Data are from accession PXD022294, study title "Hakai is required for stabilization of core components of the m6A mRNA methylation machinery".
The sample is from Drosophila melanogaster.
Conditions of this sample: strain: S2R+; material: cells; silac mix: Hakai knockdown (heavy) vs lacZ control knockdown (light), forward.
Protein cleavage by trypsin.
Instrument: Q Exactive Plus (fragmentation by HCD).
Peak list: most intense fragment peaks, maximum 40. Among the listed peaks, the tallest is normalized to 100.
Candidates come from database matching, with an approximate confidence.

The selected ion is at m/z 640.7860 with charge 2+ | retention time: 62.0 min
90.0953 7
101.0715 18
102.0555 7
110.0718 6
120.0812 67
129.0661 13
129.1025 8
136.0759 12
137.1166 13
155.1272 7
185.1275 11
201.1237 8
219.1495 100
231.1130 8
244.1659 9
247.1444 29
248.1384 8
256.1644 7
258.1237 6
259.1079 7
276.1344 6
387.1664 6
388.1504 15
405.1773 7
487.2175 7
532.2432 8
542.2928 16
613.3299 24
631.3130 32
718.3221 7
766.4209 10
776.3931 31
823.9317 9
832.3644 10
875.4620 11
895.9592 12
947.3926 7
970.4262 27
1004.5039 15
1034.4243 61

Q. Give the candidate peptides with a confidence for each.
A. FVSDNWM[Oxidation]EAR[Label:13C(6)15N(4)] (prob. 98%)

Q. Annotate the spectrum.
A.
m/z 102.0555: imm(E)
m/z 120.0812: imm(F)
m/z 185.1275: y1
m/z 219.1495: a2
m/z 247.1444: b2
m/z 256.1644: y2
m/z 532.2432: y4
m/z 718.3221: y5
m/z 832.3644: y6
m/z 947.3926: y7
m/z 970.4262: y8-CH4SO
m/z 1034.4243: y8

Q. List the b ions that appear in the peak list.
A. b2.

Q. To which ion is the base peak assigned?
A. The identity of the m/z 219.1495 peak is a2: the first 2 residues (FV), charge 1+, minus CO.

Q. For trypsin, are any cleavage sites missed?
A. No, none.

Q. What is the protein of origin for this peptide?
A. Cystathionine beta-synthase (Cbs, Q9VRD9), residues 354 to 363.